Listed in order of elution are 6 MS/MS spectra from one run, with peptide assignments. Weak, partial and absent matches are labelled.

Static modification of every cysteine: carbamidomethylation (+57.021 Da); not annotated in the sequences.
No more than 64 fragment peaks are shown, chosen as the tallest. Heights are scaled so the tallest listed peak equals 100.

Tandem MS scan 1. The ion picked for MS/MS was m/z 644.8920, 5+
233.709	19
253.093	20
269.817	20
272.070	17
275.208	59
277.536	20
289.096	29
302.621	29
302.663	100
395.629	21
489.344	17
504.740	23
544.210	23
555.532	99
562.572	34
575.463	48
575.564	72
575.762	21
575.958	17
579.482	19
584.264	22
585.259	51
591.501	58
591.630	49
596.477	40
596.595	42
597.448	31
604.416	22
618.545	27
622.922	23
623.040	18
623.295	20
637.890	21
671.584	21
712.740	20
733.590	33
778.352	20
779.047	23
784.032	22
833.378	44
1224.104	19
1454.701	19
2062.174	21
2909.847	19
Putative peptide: unknown

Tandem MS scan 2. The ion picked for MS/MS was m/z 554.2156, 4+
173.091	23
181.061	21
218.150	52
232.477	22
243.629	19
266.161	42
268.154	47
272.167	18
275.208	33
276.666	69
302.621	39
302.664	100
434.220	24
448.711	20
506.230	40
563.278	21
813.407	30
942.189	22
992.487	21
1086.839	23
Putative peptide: unknown

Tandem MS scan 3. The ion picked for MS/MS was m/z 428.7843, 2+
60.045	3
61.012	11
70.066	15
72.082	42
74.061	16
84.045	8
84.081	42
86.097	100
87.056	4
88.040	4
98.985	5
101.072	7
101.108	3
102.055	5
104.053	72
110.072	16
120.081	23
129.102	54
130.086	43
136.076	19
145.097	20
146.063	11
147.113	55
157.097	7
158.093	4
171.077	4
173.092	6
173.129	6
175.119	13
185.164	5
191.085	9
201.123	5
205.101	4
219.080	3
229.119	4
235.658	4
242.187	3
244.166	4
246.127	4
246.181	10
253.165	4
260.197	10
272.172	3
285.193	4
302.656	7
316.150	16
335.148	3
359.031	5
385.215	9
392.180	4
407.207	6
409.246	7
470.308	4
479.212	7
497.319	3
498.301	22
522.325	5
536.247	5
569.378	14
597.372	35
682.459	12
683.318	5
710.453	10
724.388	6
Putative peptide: none found

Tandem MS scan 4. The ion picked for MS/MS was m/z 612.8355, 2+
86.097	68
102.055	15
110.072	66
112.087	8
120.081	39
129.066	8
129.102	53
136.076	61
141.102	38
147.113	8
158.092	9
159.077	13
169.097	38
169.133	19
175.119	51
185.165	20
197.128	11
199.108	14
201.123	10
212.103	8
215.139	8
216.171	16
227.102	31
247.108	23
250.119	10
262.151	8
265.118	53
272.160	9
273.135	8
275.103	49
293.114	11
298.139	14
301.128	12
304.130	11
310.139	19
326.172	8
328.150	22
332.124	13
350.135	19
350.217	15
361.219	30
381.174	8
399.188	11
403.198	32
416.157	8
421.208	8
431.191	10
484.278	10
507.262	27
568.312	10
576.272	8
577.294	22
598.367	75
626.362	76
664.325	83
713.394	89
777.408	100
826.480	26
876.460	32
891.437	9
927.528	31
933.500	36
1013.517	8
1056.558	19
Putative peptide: TVARVASNNHR, probability 30%
Assigned peaks: 598.367 (b6); 110.072 (immonium H); 175.119 (y1); 201.123 (b2); 272.160 (b3); 158.092 (y1-NH3); 112.087 (immonium R-NH3)
Probable co-eluting peptide: EYGVISTDVSR (2+, m/z 613.30): 262.151 (y2); 293.114 (b2); 350.135 (b3); 361.219 (y3); 577.294 (y5); 664.325 (y6); 777.408 (y7); 933.500 (y9)

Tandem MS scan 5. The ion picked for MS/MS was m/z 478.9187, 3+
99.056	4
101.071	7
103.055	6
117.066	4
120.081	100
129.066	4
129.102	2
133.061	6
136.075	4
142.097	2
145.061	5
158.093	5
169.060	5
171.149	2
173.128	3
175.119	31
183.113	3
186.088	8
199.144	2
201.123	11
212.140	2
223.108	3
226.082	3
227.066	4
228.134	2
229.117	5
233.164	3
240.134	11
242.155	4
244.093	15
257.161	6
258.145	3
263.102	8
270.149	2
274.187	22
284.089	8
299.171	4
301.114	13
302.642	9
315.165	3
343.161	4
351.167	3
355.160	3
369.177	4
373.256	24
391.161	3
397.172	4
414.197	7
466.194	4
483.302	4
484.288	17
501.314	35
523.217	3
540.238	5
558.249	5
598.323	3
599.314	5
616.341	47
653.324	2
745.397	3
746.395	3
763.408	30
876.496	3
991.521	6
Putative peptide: none found

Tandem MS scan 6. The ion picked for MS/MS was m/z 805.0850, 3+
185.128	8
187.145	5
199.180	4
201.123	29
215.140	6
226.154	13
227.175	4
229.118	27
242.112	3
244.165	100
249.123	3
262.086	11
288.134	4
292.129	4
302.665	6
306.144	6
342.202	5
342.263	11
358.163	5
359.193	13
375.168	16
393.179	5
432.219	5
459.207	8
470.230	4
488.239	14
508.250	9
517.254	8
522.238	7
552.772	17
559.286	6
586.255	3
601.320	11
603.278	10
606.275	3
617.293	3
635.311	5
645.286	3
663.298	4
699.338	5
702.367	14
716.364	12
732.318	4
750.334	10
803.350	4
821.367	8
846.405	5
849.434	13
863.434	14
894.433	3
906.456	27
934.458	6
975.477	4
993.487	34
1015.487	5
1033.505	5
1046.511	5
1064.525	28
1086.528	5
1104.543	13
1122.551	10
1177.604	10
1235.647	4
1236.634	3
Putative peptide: unassigned

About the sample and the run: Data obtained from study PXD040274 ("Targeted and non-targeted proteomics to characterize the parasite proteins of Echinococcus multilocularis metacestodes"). Sample species: Echinococcus multilocularis. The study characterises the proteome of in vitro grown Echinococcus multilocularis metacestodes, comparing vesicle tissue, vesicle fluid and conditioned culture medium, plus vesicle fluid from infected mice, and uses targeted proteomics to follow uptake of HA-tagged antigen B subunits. Conditions of this sample: material: metacestode vesicle tissue; method: nanoLC C18, Q Exactive, data-dependent label-free. Digestion protease: trypsin. Method used for fragmentation: HCD.